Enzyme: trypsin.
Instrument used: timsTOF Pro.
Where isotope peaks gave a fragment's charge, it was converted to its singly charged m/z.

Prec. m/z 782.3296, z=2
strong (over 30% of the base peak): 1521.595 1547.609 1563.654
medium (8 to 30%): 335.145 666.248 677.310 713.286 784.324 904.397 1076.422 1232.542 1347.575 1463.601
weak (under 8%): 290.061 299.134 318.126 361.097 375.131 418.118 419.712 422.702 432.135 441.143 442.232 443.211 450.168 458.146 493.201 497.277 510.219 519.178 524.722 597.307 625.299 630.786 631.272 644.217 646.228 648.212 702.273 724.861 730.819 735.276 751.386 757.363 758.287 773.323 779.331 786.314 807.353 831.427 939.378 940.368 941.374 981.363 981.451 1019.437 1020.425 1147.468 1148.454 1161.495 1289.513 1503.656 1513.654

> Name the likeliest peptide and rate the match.
TDSLAHC[Carbamidomethyl]ISEDC[Carbamidomethyl]R - high, 99%

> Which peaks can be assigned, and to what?
318.126  y2-NH3
335.145  y2
450.168  y3
625.299  b6
630.786  y10^2
666.248  y5
773.323  prec-H2O^2
779.331  y6
939.378  y7
1076.422  y8
1147.468  y9
1347.575  y11
1563.654  prec